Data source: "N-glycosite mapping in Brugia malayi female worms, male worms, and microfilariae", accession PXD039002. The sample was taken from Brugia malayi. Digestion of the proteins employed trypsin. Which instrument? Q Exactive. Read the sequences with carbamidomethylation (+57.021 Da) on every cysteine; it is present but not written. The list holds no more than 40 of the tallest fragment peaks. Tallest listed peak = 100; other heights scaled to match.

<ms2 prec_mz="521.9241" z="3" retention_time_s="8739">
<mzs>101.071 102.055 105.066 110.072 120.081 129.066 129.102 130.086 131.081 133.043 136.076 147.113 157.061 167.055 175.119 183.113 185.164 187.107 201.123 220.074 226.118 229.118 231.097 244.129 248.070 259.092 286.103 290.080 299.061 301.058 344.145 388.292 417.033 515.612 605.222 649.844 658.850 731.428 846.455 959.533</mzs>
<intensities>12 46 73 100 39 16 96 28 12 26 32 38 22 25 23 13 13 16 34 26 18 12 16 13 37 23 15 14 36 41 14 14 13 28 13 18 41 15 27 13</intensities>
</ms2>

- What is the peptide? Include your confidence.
  1. SCEEVIDDLDKLK, 99%

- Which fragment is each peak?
  147.11 → y1 +K
388.29 → y3 +KL
731.43 → y6 +DLD
846.46 → y7 +D
959.53 → y8 +I
658.85 → y11(2+) +EEV
248.07 → b2 +SC
605.22 → b5 +EEV
129.10 → y1-H2O
130.09 → y1-NH3
649.84 → y11-H2O(2+)
220.07 → a2
344.15 → internal-IDD
102.06 → imm(E)
133.04 → imm(C(cam))

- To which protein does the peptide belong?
  Nuclear anchorage defective protein ANC-1, putative (Bm11366, A0A4E9FIL2), residues 3015 to 3027; the same sequence is also encoded elsewhere (other genes: 2).